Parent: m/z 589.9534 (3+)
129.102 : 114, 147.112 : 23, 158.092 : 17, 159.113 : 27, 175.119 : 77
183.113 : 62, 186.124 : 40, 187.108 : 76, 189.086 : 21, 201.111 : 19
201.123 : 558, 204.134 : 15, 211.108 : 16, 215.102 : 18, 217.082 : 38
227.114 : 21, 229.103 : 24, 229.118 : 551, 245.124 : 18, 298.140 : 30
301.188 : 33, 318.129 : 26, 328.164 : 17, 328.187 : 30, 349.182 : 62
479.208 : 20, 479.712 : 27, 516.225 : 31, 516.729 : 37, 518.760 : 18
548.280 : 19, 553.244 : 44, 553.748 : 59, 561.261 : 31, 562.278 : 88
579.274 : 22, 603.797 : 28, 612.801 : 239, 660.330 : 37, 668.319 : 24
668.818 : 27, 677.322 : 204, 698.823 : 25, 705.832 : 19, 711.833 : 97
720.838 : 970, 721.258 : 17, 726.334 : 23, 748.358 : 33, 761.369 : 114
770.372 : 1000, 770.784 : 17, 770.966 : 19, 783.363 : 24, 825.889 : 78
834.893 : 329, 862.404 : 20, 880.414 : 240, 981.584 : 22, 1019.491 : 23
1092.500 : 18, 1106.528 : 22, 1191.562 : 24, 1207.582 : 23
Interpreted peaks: y1 +R = 175.119 | y3 +SS = 349.182 | y5 +TE = 579.274 | y6 +F = 726.334 | y7 +G = 783.363 | y8 +P = 880.414 | y9^2+ +R = 518.760 | y10^2+ +S = 562.278 | y11^2+ +T = 612.801 | y12^2+ +E = 677.322 | y13^2+ +S = 720.838 | y14^2+ +V = 770.372 | y15^2+ +E = 834.893 | b2 +VE = 229.118 | b3 +V = 328.187 | y1-NH3 = 158.092 | y2-NH3 = 245.124 | y5-H2O = 561.261 | y8-H2O = 862.404 | y9-NH3 = 1019.491 | y10-NH3 = 1106.528 | y11-H2O^2+ = 603.797 | y12-H2O^2+ = 668.319 | y13-H2O^2+ = 711.833 | y14-H2O^2+ = 761.369 | y15-H2O^2+ = 825.889 | b2-H2O = 211.108 | a2 = 201.123 | internal-VS-CO = 159.113 | internal-VS = 187.108 | internal-TS = 189.086 | internal-SE = 217.082 | internal-SET = 318.129 | y12-H2O^2+ 13C = 668.818
Best hit: VEVSETSRPGFTESSR (99%)
Modified residues: none; Matched intensity: 85%; Backbone bonds with an ion: 13 of 15; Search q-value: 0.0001; Organism: Marchantia polymorpha; Precursor neutral mass: 1766.838 Da

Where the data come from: The sample analysed here came from Marchantia polymorpha. Proteins were subjected to digestion with trypsin. Fragmentation by HCD; spectra measured on Orbitrap Exploris 480.